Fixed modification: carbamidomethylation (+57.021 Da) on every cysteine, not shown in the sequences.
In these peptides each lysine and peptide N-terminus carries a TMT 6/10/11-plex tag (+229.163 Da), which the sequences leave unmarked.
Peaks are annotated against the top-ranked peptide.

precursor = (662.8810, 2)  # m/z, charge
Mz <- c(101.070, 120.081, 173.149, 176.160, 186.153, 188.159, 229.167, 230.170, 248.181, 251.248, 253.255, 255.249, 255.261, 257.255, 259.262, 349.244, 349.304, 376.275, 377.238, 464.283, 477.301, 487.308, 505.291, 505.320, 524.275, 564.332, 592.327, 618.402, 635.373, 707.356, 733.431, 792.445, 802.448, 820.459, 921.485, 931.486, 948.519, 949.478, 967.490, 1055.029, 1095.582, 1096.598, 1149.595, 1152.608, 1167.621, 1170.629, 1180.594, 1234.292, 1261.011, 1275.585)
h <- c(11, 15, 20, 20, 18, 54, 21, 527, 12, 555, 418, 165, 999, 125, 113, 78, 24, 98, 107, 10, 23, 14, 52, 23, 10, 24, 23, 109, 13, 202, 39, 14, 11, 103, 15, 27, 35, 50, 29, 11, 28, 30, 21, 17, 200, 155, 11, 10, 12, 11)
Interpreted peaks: y1+ (376.28), y2+ (505.32), y3+ (618.40), y4+ (733.43), y5+ (820.46), y6+ (948.52), b1+ (377.24), b2+ (505.29), b3+ (592.33), b4+ (707.36), b6+ (949.48), y2-H2O+ (487.31), y5-H2O+ (802.45), b6-H2O+ (931.49), a1+ (349.24), a2+ (477.30), a3+ (564.33), a6+ (921.49), imm. Q (101.07), imm. F (120.08), cleaved tag (230.17)
Possible sequences:
1. FQSDLEK: high, 99%
Chemical formula: C54[13C]8H99N11[15N]2O18
Error: +2.6 ppm
Intensity explained: 34%
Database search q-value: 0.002
From protein: Transglutaminase-like domain-containing protein (MGAL_10B086807, A0A8B6H439)
Position in protein: 70-76
Neutral mass: 1323.747 Da
Order not shown by the fragments: none

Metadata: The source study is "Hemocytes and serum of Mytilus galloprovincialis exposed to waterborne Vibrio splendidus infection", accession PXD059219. Organism of origin: Mytilus galloprovincialis. Conditions of this sample: run type: fraction series; material: hemocytes; tmt mix: 5 control and 5 Vibrio splendidus infected pools; fraction: high pH fraction 4. The proteins were cleaved with trypsin. Spectrometer: LTQ Orbitrap Elite.